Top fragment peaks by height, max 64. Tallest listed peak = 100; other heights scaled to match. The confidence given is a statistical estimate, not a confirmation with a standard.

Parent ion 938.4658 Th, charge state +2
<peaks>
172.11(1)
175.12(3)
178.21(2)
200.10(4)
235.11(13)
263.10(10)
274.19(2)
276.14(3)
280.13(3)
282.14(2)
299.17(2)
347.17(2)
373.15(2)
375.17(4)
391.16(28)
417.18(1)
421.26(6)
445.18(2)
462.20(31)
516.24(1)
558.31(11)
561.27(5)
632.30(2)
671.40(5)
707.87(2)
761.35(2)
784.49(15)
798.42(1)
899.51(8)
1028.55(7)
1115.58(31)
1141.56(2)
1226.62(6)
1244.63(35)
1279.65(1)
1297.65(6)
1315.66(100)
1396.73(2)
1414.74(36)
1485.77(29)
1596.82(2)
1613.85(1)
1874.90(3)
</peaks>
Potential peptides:
1) DFQAVAESEDLLHFVR | 99%
PTMs: none
Error: +0.4 ppm
Peak annotations:
int. QA-CO	172.11
y1	175.12
int. QA	200.10
a2	235.11
b2	263.10
y2	274.19
int. FQ	276.14
int. QAV	299.17
int. FQA	347.17
b3-H2O	373.15
b3	391.16
y3	421.26
b4	462.20
y4	558.31
b5	561.27
b6	632.30
y5	671.40
y12^2	707.87
b7	761.35
y6	784.49
y14-H2O^2	798.42
y7	899.51
y8	1028.55
y9	1115.58
y10-H2O	1226.62
y10	1244.63
y11-H2O	1297.65
y11	1315.66
y12-H2O	1396.73
y12	1414.74
y13	1485.77

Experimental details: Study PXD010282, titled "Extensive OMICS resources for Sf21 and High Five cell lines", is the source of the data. Organisms in this study: Spodoptera frugiperda and Trichoplusia ni. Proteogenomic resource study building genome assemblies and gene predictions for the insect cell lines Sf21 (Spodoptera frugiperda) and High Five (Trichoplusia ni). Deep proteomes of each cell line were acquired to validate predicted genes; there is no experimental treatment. Experimental condition: strain: High Five; material: cells; extract: tryptic peptides, high pH reversed-phase prefractionated; method: MaxQuant Andromeda peak list, HCD FTMS. Digestion was done with trypsin. Charge deconvolution was applied to those fragments whose charge was readable.